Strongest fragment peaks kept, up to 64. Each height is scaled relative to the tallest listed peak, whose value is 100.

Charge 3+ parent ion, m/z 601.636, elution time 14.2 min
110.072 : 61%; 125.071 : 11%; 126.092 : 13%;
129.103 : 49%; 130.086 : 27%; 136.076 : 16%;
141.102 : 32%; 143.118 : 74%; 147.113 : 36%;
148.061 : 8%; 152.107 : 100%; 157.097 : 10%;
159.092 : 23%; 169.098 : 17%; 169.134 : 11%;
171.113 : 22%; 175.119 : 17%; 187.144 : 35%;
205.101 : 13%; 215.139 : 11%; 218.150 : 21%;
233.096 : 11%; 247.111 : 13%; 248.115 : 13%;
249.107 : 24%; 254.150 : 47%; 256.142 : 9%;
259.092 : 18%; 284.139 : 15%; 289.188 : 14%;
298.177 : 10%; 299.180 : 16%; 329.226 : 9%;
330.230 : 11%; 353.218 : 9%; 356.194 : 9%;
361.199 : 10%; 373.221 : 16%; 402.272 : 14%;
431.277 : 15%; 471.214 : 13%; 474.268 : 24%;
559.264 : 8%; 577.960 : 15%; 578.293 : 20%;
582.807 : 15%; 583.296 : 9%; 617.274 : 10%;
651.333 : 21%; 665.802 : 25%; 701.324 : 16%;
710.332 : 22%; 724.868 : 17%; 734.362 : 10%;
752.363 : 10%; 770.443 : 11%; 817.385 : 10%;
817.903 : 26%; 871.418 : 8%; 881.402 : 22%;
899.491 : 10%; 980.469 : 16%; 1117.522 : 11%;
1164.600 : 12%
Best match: APWFHHQEGK(+68.03)DIAAK (prob. 99%)
Modified residues: crotonylation on K10; Elemental formula: C84H119N23O22; Share of listed intensity explained: 37%; Backbone bonds with an ion: 11 of 14; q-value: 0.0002; Protein match: Glycerophosphodiester phosphodiesterase, periplasmic (glpQ, P09394); Location: 174-188; Species: Escherichia coli; Precursor neutral mass: 1801.886 Da; Residues the ladder does not order: H6-Q7, G9-D11
Matched peaks:
147.113  y1
218.150  y2
289.188  y3
402.272  y4
770.443  y7
899.491  y8
1164.600  y10
582.807  y10^2
651.333  y11^2
724.868  y12^2
817.903  y13^2
577.960  y14^3
169.098  b2
701.324  b11^2
129.103  y1-H2O
130.086  y1-NH3
141.102  a2
471.214  internal WFH
110.072  immonium H
159.092  immonium W
578.293  y14^3 13C
Looks chimeric with: GITINTSHVEYDTPTR, 3+, precursor 601.97. Ions: b2 171.113, y1 175.119, y3 373.221, y4 474.268, y6 752.363, y7 881.402, y8 980.469, y9 1117.522

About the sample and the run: Species sampled: Escherichia coli. Sample conditions: material: whole-cell protein; genotype: wild type; extract: crotonyl-lysine peptide enrichment. The digesting enzyme was trypsin. Note that the data were acquired on Q Exactive with HCD fragmentation.